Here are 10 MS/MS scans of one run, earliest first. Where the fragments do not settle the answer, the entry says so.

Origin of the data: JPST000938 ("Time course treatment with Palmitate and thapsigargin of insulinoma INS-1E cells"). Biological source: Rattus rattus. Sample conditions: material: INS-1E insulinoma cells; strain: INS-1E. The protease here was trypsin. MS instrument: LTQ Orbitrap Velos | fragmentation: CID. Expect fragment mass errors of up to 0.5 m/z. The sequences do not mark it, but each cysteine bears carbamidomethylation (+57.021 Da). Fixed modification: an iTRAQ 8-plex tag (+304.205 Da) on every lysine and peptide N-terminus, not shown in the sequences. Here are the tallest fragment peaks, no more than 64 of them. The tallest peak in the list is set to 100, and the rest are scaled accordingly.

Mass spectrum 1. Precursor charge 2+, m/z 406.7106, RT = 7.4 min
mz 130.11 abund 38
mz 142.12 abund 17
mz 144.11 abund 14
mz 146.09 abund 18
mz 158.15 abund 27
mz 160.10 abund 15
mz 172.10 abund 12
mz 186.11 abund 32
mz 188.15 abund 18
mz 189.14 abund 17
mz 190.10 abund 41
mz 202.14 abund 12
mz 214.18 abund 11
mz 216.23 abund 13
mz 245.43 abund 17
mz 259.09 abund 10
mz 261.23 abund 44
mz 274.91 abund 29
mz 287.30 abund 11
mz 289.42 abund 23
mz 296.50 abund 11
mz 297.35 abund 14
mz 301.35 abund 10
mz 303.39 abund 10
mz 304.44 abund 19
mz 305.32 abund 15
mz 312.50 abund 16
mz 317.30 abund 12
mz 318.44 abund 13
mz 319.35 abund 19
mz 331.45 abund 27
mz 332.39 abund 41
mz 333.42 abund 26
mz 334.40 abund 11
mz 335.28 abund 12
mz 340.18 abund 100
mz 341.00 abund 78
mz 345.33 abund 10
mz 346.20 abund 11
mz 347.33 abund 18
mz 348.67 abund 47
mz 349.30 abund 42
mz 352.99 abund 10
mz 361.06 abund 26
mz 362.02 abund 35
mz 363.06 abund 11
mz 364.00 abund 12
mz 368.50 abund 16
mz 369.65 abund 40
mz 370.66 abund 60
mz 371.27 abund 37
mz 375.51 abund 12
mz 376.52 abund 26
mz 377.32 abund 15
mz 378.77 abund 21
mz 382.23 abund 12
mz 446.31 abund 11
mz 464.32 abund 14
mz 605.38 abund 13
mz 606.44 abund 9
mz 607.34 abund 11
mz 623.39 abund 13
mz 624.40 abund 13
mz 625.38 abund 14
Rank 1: not identified

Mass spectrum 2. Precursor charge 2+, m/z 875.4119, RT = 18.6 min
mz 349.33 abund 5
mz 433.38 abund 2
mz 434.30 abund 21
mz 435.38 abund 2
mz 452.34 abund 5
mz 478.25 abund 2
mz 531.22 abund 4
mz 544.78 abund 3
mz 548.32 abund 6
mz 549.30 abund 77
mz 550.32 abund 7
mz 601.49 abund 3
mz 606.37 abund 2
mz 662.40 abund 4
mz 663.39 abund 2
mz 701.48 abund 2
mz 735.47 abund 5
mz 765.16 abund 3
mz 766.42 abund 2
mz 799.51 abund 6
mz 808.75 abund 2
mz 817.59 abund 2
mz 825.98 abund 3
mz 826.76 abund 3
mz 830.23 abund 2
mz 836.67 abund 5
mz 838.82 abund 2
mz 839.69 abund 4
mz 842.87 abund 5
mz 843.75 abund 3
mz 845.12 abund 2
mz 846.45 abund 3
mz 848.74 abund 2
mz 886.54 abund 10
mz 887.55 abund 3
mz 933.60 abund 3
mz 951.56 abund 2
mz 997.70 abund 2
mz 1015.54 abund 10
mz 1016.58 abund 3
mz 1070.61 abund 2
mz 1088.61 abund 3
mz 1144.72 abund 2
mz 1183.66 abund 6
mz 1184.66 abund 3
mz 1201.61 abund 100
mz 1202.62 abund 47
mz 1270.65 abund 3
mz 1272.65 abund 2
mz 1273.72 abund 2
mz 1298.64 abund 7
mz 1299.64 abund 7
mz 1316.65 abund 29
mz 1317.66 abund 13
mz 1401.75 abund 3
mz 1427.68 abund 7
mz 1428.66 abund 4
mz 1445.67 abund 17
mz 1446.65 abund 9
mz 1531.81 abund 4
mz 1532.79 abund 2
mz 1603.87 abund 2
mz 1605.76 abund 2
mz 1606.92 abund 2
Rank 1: none found

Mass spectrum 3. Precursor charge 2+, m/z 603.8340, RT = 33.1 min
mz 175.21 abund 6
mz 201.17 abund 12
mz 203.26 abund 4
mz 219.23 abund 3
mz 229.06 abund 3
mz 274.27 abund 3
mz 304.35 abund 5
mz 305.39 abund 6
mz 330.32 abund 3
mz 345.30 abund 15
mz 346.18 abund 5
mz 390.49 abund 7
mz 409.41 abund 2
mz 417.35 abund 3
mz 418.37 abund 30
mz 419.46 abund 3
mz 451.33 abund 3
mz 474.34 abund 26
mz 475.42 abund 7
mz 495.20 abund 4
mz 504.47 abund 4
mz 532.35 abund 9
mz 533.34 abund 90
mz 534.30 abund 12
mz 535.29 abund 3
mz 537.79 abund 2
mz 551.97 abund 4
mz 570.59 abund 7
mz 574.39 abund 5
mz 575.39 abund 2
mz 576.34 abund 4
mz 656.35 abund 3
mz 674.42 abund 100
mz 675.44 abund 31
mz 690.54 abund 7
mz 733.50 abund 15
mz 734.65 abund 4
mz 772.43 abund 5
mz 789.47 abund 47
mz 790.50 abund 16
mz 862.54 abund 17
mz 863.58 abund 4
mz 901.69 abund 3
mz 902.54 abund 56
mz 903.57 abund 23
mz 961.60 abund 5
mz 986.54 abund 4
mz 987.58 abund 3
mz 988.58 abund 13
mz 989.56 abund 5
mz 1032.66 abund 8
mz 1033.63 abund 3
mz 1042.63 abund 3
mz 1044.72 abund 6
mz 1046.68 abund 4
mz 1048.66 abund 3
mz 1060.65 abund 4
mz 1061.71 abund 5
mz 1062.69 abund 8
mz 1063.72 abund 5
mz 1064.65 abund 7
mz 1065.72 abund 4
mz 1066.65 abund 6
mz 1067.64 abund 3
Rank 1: LDAEEVAR - likely
Labelled peaks: 674.42 is y6; 533.34 is b2; 789.47 is y7; 675.44 is y6 iso1; 418.37 is b1; 474.34 is y4; 862.54 is b5; 790.50 is y7 iso1; 345.30 is y3; 733.50 is b4; 534.30 is b2 iso1; 1032.66 is b7; 475.42 is y4 iso1; 175.21 is y1; 772.43 is y7-NH3; 961.60 is b6; 863.58 is b5 iso1; 734.65 is b4 iso1; 1033.63 is b7 iso1; 656.35 is y6-H2O; 419.46 is b1 iso1

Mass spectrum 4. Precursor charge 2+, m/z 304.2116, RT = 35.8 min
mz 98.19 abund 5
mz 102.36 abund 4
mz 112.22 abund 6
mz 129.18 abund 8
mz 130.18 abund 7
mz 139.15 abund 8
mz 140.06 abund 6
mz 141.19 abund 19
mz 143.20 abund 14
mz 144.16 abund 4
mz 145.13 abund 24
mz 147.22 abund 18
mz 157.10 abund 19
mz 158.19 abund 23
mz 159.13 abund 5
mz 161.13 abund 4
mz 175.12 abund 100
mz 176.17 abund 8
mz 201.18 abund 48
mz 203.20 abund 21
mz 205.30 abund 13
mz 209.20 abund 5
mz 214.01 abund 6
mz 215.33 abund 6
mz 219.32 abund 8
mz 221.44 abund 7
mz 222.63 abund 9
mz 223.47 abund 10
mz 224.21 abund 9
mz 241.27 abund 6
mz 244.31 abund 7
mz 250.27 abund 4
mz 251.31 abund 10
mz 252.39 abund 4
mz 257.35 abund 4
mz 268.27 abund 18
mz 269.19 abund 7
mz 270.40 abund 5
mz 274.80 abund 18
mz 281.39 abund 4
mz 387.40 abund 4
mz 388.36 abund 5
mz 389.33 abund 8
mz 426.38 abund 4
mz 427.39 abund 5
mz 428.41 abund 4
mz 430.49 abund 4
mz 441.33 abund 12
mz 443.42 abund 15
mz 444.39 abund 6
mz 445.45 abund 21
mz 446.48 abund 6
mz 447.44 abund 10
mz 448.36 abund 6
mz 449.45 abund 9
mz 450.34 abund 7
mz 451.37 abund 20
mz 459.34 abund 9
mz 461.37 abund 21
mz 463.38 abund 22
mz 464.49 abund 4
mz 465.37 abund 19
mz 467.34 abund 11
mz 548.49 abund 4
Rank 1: not identified

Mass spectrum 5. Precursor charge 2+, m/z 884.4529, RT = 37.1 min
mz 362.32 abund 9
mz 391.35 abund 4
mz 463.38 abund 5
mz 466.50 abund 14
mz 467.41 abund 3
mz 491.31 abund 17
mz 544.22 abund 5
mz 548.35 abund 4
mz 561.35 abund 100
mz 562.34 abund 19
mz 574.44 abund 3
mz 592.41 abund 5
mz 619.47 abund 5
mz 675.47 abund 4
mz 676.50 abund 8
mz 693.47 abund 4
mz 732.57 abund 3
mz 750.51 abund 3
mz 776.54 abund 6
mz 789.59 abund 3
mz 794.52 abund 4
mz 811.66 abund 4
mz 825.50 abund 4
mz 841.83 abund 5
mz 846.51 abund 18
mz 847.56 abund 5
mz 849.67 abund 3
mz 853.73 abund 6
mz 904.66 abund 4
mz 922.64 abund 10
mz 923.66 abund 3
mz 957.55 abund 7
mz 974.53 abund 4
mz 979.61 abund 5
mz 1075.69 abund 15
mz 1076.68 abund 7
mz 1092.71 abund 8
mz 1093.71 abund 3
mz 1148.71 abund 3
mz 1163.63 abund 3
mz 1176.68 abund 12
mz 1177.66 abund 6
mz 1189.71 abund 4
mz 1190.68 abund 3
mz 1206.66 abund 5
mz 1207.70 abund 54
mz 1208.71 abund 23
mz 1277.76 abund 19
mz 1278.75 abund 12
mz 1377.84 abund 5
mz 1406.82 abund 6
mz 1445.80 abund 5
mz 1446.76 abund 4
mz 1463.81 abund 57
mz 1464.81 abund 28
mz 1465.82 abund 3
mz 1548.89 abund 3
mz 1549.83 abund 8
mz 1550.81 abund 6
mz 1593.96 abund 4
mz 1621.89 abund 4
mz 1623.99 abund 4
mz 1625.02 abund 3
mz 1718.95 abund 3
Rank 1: unidentified

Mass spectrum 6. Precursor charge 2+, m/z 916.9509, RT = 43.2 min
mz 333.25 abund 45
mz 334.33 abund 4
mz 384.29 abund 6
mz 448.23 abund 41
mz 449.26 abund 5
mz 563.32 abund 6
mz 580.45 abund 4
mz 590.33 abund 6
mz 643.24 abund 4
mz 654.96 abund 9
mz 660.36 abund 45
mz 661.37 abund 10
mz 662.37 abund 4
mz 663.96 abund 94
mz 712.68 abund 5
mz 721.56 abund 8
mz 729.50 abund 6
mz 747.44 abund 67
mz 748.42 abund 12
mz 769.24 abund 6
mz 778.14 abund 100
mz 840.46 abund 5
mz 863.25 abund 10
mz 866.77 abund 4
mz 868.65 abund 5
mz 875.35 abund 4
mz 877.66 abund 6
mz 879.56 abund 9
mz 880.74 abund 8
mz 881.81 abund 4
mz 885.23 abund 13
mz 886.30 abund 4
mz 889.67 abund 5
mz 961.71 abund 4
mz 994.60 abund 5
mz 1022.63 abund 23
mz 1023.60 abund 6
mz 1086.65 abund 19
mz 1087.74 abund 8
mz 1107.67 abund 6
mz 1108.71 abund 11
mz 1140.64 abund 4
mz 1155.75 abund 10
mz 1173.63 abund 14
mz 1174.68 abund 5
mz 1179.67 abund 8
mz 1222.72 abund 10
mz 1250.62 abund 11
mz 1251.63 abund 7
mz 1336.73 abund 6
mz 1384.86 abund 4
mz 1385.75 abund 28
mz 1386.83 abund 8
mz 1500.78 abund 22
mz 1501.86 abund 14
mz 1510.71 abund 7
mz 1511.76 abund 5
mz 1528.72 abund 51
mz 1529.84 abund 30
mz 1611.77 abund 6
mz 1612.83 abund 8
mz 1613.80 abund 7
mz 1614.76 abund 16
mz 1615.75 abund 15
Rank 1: not identified

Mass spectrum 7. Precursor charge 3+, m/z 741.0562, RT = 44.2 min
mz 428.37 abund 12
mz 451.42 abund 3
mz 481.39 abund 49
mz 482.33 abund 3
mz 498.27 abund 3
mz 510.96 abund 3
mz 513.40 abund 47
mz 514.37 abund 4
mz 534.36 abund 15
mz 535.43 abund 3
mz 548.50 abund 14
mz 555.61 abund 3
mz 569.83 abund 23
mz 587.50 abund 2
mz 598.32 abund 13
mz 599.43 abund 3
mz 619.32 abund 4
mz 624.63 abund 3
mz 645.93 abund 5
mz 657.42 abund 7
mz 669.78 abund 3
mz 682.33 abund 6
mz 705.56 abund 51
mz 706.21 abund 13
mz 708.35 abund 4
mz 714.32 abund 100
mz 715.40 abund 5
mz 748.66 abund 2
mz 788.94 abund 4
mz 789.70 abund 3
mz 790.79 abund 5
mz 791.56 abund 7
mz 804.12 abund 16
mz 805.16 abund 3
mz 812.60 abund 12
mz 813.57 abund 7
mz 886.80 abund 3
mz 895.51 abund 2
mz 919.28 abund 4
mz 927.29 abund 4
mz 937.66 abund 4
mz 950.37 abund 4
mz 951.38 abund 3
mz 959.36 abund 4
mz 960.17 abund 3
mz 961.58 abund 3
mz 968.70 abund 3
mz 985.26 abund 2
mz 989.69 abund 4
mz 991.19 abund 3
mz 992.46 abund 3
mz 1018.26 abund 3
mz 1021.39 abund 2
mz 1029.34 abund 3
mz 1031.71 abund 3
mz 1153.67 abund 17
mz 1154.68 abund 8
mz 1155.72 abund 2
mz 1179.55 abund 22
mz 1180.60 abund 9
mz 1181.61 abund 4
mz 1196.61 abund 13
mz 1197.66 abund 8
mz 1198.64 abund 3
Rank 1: no peptide assigned

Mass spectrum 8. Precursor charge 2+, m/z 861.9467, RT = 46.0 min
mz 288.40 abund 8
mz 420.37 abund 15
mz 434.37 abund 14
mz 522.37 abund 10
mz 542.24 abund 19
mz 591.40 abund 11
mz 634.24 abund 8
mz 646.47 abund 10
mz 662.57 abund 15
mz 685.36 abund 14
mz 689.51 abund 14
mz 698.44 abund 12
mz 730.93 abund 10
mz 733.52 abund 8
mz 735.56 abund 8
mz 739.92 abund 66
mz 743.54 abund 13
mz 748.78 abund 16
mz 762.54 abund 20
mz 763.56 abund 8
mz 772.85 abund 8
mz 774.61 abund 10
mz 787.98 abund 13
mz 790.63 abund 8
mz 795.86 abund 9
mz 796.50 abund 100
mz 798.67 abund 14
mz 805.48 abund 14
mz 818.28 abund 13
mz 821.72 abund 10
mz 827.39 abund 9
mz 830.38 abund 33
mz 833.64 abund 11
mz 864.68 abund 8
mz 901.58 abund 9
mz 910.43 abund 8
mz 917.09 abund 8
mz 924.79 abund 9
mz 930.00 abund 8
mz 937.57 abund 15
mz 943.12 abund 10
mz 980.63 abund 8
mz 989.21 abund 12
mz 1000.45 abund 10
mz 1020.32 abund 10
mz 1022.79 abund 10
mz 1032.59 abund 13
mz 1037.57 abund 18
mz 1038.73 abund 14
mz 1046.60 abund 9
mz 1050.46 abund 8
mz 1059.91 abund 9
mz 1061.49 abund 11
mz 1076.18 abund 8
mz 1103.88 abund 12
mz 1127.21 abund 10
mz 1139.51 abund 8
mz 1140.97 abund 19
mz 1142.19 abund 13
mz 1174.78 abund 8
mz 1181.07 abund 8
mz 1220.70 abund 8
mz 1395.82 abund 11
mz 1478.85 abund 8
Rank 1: unassigned

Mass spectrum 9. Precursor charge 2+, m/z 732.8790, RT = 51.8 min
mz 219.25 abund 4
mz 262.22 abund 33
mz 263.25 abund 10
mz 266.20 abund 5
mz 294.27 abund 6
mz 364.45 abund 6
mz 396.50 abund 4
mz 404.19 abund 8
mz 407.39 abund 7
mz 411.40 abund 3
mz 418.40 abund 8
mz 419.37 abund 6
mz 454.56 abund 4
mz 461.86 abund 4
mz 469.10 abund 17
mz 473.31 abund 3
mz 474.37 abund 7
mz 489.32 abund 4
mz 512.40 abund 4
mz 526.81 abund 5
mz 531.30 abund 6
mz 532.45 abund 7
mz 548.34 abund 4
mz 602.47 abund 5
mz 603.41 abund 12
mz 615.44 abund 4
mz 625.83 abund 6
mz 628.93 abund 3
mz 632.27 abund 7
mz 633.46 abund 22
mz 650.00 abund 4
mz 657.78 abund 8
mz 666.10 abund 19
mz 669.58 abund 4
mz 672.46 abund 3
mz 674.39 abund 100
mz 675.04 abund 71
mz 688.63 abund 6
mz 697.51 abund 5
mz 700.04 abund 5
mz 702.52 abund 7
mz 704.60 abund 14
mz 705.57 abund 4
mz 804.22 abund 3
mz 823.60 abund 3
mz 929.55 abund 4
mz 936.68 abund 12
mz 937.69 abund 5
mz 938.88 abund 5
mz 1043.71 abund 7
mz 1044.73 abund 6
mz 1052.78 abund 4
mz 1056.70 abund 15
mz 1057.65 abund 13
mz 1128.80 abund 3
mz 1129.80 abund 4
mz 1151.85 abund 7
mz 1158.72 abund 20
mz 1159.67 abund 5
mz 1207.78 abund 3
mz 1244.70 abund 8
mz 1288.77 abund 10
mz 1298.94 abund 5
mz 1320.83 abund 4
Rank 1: no peptide assigned

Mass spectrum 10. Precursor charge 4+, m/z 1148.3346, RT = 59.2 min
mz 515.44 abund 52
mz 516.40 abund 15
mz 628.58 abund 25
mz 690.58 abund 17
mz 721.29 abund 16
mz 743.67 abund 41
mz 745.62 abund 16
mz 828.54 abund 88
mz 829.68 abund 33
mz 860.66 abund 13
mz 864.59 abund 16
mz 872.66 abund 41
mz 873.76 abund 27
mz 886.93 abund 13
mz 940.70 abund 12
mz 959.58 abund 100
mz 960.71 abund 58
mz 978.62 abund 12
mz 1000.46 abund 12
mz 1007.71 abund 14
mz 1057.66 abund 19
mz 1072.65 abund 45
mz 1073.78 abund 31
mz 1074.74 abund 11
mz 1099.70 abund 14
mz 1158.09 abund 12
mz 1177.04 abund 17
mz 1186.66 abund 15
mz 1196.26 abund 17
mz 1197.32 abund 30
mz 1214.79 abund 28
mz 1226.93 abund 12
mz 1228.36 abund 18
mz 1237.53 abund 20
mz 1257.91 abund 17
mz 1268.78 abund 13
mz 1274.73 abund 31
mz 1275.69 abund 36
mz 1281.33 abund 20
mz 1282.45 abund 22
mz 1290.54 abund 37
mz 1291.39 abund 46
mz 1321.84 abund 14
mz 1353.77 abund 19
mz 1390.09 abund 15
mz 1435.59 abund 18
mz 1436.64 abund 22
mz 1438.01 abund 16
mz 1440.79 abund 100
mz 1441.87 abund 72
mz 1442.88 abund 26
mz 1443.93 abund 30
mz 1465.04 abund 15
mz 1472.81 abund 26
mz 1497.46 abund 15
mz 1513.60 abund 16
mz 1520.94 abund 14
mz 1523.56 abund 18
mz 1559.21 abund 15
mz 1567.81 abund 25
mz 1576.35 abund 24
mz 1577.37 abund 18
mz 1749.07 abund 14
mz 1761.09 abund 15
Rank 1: unidentified